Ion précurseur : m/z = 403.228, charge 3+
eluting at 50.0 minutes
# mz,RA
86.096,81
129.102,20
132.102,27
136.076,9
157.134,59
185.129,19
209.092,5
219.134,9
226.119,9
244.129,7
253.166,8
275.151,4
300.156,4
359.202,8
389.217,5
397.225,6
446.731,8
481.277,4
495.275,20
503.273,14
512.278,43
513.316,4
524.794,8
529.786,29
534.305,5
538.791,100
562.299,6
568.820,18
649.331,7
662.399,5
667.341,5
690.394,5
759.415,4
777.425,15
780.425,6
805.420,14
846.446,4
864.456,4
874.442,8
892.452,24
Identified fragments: 86.096 L/I immonium | 132.102 y1 | 136.076 Y immonium | 157.134 a2 | 185.129 b2 | 219.134 y2 | 244.129 int DK | 300.156 b3 | 397.225 precursor-H2O^3 | 495.275 b8^2 | 503.273 y8-H2O^2 | 512.278 y8^2 | 513.316 int DKIR | 529.786 b9-H2O^2 | 538.791 b9^2 | 562.299 int IRYE | 568.820 y9^2 | 649.331 y5-H2O | 667.341 y5 | 780.425 y6
Proposed sequence: ALDKIRYESL [firm]
PTMs: none
Bonds covered: 7 of 9
Observed mass: 1206.662 Da
Stretches of unproven order: R6-E8

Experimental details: The sample comes from Homo sapiens. Conditions of this sample: run type: fraction series; strain: SK-N-MC expressing HLA-A*02:01; material: cells; health: Ewing sarcoma; treatment: interferon gamma; dose: 100 IU/mL; time: 24 h; extract: HLA class I peptides (bb7.2 immunoprecipitation); fraction: 9. Digestion enzyme: none used. The spectra come from Orbitrap Fusion, and fragmentation was by HCD.